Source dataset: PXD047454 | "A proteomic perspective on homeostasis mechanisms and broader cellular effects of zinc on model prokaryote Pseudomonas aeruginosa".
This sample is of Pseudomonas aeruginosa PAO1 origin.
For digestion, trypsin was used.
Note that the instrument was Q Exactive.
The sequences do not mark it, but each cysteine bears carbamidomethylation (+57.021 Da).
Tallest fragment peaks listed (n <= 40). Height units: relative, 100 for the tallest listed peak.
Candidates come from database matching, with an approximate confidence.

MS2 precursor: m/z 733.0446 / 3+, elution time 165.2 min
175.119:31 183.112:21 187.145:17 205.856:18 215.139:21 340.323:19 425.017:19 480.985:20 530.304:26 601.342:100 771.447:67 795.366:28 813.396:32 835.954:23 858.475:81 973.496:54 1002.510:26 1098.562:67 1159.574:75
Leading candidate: QVNDAVNALIDADSGLAQQVR (90%)
Monoisotopic mass: 2196.1135 Da
Precursor error: -0.7 ppm
Intensity explained: 62%
Bond coverage: 7 of 20
Source protein: Phosphate-specific transport system accessory protein PhoU homolog (phoU, Q51547)
Measured neutral mass: 2196.112 Da
Stretches of unproven order: Q1-I10, D11-A12, G15-L16, Q18-V20
Peaks accounted for:
y1	175.12
y4	530.30
y5	601.34
y7	771.45
b8-NH3	795.37
y8	858.48
y9	973.50
y11	1159.57